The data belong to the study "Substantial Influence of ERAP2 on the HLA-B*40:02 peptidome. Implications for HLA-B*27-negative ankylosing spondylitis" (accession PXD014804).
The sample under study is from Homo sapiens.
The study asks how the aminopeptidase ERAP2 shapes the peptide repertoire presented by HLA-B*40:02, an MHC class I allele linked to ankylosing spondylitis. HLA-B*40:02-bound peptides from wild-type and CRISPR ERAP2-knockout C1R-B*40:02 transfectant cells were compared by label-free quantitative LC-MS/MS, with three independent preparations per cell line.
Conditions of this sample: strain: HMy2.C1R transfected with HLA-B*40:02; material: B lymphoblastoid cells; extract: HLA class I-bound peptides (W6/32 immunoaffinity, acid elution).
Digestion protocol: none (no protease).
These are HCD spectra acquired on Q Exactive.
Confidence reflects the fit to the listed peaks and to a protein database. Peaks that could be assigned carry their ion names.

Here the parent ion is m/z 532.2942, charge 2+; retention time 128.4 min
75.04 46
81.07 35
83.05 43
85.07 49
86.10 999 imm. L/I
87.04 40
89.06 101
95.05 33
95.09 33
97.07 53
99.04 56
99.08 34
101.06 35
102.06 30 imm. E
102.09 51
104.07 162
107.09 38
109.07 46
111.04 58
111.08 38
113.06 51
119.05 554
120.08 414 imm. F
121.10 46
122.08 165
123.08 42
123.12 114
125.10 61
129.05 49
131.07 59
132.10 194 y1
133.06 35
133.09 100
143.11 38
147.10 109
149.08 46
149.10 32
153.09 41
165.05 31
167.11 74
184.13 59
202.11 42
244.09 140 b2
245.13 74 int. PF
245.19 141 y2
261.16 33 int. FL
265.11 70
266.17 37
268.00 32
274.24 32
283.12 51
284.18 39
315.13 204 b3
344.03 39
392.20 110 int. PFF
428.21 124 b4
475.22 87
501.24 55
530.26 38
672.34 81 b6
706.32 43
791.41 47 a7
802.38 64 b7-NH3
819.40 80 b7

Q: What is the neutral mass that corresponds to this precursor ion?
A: Neutral mass: 1062.574 Da; formula: (m/z − 1.00728) × 2.

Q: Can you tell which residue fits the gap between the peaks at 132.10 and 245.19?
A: With a residue mass of 113.08, leucine or isoleucine (L/I) matches the gap of 113.09.

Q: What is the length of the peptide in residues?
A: Its length is 9 residues.

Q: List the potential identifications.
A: NEALPFFLL
Certainty: 99%